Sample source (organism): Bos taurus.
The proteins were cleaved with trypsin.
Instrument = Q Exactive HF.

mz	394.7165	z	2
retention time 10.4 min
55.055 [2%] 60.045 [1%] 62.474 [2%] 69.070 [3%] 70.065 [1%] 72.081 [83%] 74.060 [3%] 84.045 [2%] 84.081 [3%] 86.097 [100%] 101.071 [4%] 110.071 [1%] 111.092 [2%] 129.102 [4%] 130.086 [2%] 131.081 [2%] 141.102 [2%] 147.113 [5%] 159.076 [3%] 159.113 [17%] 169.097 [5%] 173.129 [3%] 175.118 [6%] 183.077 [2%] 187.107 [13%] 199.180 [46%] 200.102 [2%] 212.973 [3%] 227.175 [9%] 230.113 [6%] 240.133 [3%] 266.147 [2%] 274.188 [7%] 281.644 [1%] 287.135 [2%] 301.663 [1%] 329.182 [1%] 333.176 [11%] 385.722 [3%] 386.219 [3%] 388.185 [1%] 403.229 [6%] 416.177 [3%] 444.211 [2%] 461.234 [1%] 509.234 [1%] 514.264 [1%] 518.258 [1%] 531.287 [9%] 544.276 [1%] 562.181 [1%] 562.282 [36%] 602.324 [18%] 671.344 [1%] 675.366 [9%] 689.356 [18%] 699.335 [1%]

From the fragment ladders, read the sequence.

Precursor m/z 394.7165 at 2+ works out to 787.418 Da neutral mass.

Starting from water plus a proton (19.018), the y series reads from the C-terminus:
y1 175.118: +156.100 = R
y2 274.188: +99.070 = V
y3 403.229: +129.041 = E
y4 531.287: +128.058 = Q
y5 602.324: +71.037 = A
y6 689.356: +87.032 = S
Remaining mass between the last y ion and MH+: 99.07 = V

Peptide matched to the spectrum: VSAQEVR, computed mass 787.419 Da.

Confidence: 99%
What each peak is: 72.081 immonium V, 689.356 y6, 602.324 y5, 159.113 a2, 187.107 b2, 531.287 y4, 274.188 y2, 175.118 y1, 403.229 y3, 169.097 b2-H2O, 101.071 immonium Q, 416.177 internal SAQE, 240.133 b3-H2O, 287.135 internal SAQ, 266.147 y4 2+, 84.045 immonium E-H2O, 301.663 y5 2+, 514.264 y4-NH3, 60.045 immonium S, 671.344 y6-H2O
Probably co-isolated: IITQGEK, 2+, precursor 394.73. Ions: 147.113 y1, 227.175 b2, 333.176 y3, 461.234 y4, 562.282 y5, 675.366 y6